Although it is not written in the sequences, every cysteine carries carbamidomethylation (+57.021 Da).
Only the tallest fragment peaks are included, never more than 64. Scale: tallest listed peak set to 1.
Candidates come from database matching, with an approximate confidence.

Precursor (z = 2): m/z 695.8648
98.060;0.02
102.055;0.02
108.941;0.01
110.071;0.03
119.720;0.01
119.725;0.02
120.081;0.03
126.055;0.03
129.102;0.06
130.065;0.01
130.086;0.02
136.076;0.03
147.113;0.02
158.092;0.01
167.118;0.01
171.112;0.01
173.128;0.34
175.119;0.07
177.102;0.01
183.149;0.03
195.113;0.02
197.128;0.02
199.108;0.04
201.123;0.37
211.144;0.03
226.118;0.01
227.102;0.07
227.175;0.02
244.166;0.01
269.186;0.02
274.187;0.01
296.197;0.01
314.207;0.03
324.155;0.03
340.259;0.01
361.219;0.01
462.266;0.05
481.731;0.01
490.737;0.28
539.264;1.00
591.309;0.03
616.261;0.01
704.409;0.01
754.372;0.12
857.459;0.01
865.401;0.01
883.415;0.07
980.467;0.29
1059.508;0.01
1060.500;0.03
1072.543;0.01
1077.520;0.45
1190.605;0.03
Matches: {"SIIPPEYETSVR": "near certain, 99%"}
Molecular formula: C62H99N15O21
Precursor error: +0.8 ppm
Cleavages seen: 10 of 11
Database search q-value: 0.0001
Species: Acetivibrio thermocellus
Measured neutral mass: 1389.715 Da
Peaks accounted for: 102.06 [immonium E], 136.08 [immonium Y], 158.09 [y1-NH3], 167.12 [internal PP-CO], 173.13 [a2], 175.12 [y1], 183.15 [internal IP-CO], 195.11 [internal PP], 199.11 [internal PE-CO], 201.12 [b2], 211.14 [internal IP], 227.10 [internal PE], 227.18 [internal II], 274.19 [y2], 296.20 [b3-H2O], 314.21 [b3], 324.16 [internal PPE], 361.22 [y3], 462.27 [y4], 481.73 [y8-H2O++], 490.74 [y8++], 539.26 [y9++], 591.31 [y5], 616.26 [internal PPEYE], 754.37 [y6], 865.40 [y7-H2O], 883.42 [y7], 980.47 [y8], 1059.51 [y9-H2O], 1060.50 [y9-NH3], 1077.52 [y9], 1190.61 [y10]

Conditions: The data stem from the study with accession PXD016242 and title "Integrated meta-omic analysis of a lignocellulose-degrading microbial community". Experimental condition: organism: SEM1b microbial consortium (Ruminiclostridium thermocellum, Coprothermobacter proteolyticus, Methanothermobacter thermautotrophicus and others); material: cells from culture; medium: spruce cellulose medium; time: 13 h. The enzyme used for digestion was trypsin. Fragment spectra were generated by HCD and measured on Q Exactive.